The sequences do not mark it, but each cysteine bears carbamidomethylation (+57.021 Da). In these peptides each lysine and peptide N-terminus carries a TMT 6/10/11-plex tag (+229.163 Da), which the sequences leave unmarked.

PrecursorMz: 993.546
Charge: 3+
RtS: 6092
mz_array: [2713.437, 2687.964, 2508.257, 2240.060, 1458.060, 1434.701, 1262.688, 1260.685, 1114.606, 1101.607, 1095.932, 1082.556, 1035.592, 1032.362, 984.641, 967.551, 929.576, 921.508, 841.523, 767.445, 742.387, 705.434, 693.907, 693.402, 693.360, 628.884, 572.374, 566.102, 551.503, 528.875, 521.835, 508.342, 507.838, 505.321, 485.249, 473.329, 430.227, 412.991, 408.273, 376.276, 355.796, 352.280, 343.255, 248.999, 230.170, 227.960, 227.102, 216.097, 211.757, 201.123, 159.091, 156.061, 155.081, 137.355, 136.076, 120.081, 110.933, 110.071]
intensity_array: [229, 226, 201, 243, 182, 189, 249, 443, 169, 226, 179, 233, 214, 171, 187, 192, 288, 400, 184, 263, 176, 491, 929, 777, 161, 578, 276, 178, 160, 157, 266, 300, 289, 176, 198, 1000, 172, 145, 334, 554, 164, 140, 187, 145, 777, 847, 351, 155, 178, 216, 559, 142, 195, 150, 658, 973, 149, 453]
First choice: KLDNIVDEFWPEISESIEK [99%]
Mods: only the fixed ones
Chemical formula: C128[13C]12H219N26[15N]3O41
Backbone bonds with an ion: 10 of 18
Protein: 26S proteasome non-ATPase regulatory subunit 1 (Rpn2, Q9V3P6)
Protein positions: 27-45
Residues the ladder does not order: K1-D3, V6-D7, F9-W10, P11-I13, S14-E15, S16-I17
Fragment ions:
| m/z | ion |
|---|---|
| 120.081 | F immonium |
| 159.091 | W immonium |
| 230.170 | intact tag |
| 376.276 | y1 |
| 408.273 | b3^2 |
| 505.321 | y2 |
| 521.835 | b5^2 |
| 628.884 | b7^2 |
| 693.402 | b8^2 |
| 693.907 | b8^2 iso1 |
| 705.434 | y4 |
| 921.508 | y6 |
| 929.576 | b4 |
| 1082.556 | y16^2 |
| 1260.685 | y9 |

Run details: Sample organism: Drosophila melanogaster. Experimental condition: material: embryos; time: 18-24 h after egg laying; extract: anti-HA immunoprecipitation; mixed conditions: BRWD3-HA IP and Oregon-R control IP, 3 replicates each. Digestion: trypsin. MS instrument: Orbitrap Fusion | fragmentation: HCD.